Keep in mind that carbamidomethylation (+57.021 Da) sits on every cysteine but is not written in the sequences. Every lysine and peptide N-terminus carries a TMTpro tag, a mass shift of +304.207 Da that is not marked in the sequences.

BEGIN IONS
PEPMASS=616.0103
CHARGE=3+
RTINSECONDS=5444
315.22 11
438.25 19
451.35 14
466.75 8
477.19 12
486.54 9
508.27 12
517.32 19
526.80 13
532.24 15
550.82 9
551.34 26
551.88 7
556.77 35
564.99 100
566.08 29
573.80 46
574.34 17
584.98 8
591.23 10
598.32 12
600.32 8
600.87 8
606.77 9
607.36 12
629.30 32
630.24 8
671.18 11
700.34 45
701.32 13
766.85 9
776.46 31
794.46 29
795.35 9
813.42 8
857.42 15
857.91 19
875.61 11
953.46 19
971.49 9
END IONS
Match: NLPFVGTLAPHVYGG (prob. 0.99)
Formula: C81[13C]7H133N19[15N]2O22; Precursor error: -1.0 ppm; Share of listed intensity explained: 59%; Neutral mass: 1845.009 Da
Peak assignments: 315.22 y6++ or b3++, 466.75 b6++, 477.19 y10-H2O++, 486.54 y10++, 508.27 b7-H2O++, 517.32 b7++, 526.80 y11-H2O++, 532.24 y5, 564.99 b8-H2O++, 573.80 b8++, 629.30 y6, 630.24 y6 isotope, 700.34 y7, 701.32 y7 isotope, 776.46 b4, 813.42 y8, 857.42 b13++ or b5-H2O, 875.61 b5, 953.46 y10-H2O, 971.49 y10

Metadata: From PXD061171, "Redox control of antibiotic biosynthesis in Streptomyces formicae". Taxonomy: Streptomyces formicae. Experimental condition: material: whole-cell biomass; medium: SFM agar; time: 5 days growth. Digestion of the proteins employed trypsin. The instrument in this experiment was Orbitrap Eclipse; ions were fragmented by CID. Expect fragment mass errors of up to 0.5 m/z.